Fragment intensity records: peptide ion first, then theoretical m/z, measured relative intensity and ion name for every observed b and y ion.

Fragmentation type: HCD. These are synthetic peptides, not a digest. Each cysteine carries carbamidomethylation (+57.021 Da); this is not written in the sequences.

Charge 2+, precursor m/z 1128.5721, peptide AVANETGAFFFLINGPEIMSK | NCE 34
171.113 56 <b2>, 234.145 36 <y2>, 242.150 70 <b3>, 365.185 48 <y3>, 478.269 65 <y4>, 761.386 100 <y7>, 875.429 99 <y8>

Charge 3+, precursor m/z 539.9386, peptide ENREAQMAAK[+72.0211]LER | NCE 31
175.119 100 <y1>, 209.126 3 <y3++>, 265.122 1 <b4++>, 304.162 23 <y2>, 309.184 3 <y4++>, 364.670 5 <b6++>, 380.222 2 <y6++>, 400.194 5 <b3>, 417.246 31 <y3>, 430.190 4 <b7++>
465.709 1 <b8++>, 545.290 3 <y9++>, 600.274 20 <b5>, 601.285 1 <b10++>, 617.362 21 <y4>, 688.399 42 <y5>, 722.348 5 <b12++>, 728.332 30 <b6>, 759.436 31 <y6>, 859.373 13 <b7>
890.476 25 <y7>, 930.410 1 <b8>, 1001.447 7 <b9>, 1018.535 1 <y8>, 1089.572 1 <y9>

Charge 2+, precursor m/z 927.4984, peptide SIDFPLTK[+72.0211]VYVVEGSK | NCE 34
147.113 11 <y1>, 201.123 48 <b2>, 234.145 4 <y2>, 291.166 22 <y3>, 316.150 100 <b3>, 420.209 20 <y4>, 463.219 4 <b4>, 519.277 28 <y5>, 591.324 3 <y10++>, 618.346 15 <y6>
696.393 19 <y12++>, 781.409 39 <y7>, 782.419 14 <b13++>, 880.477 29 <y8>, 1080.594 19 <y9>, 1181.641 33 <y10>, 1294.725 19 <y11>, 1391.778 52 <y12>, 1653.873 3 <y14>